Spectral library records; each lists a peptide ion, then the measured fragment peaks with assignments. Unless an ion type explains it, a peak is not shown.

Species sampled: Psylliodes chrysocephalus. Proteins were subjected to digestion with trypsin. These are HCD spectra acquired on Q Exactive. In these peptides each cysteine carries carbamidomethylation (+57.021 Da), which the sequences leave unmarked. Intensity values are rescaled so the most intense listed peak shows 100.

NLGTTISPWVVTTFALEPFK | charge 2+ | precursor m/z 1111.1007
200.139 26% "a2"
228.134 39% "b2"
285.156 16% "b3"
368.193 11% "b4-H2O"
383.205 9% "int PWV"
386.204 14% "b4"
391.234 33% "y3"
469.240 33% "b5-H2O"
487.251 9% "b5"
520.276 13% "y4"
582.325 20% "b6-H2O"
633.358 10% "y5"
669.357 10% "b7-H2O"
670.345 12% "b7-NH3"
687.370 9% "b7"
704.400 10% "y6"
952.514 9% "y8"
1053.564 21% "y9"
1152.632 25% "y10"
1251.693 14% "y11"
1534.832 100% "y13"
1621.861 83% "y14"
1734.959 18% "y15"
1836.007 13% "y16"
Confidence: very high

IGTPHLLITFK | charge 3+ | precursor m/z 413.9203
86.097 100% "imm(L/I)"
110.072 11% "imm(H)"
120.081 23% "imm(F)"
129.102 21% "y1-H2O"
130.086 8% "y1-NH3"
131.082 8% "int GT-CO"
147.113 19% "y1"
159.076 5% "int GT"
171.113 6% "b2"
207.125 4% "int PH-CO"
235.119 15% "int PH"
251.151 5% "int HL"
294.181 8% "y2"
395.229 7% "y3"
436.274 16% "y7²⁺"
484.799 32% "y8²⁺"
508.312 4% "y4"
554.830 21% "y10-H2O²⁺"
563.833 4% "y10²⁺"
734.483 11% "y6"
871.538 7% "y7"
Confidence: very high

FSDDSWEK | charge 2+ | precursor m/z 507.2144
84.081 2% "imm(K-NH3)"
120.081 100% "imm(F)"
129.102 8% "y1-H2O"
130.087 2% "y1-NH3"
147.113 4% "y1"
159.092 4% "imm(W)"
207.113 20% "a2"
217.098 3% "b2-H2O"
235.108 10% "b2"
258.145 3% "y2-H2O"
276.154 4% "y2"
318.093 2% "int SDD"
405.125 1% "int SDDS"
462.235 3% "y3"
549.267 5% "y4"
664.295 5% "y5"
779.320 12% "y6"
848.343 2% "y7-H2O"
866.354 21% "y7"
Confidence: very high